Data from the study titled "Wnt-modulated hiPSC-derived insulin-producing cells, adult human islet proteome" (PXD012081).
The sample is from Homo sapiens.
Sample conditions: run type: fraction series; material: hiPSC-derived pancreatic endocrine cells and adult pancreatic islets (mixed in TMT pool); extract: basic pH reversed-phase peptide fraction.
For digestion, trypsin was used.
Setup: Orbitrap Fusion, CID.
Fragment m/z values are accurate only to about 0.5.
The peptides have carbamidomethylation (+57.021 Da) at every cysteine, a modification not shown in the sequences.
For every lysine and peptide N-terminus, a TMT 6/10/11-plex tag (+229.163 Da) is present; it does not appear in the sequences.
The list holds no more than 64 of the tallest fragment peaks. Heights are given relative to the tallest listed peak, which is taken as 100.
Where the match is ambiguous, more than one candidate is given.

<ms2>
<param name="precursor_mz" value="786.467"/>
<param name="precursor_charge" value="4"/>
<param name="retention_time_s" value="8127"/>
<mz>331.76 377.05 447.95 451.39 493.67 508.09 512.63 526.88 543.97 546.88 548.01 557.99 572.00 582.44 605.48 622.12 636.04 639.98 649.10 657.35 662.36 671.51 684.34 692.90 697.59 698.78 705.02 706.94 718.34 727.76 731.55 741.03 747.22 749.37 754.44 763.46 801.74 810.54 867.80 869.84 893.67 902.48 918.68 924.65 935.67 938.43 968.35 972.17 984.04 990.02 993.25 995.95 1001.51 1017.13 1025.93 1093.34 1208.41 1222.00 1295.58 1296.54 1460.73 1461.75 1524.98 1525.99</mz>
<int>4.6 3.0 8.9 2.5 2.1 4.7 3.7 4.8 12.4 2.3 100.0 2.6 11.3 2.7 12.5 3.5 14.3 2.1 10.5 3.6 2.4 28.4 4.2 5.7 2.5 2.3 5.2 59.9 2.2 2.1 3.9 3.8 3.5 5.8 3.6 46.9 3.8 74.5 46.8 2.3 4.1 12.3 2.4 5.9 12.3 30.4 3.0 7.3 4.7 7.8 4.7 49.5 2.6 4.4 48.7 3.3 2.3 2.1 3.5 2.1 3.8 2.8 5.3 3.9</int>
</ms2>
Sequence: no confident match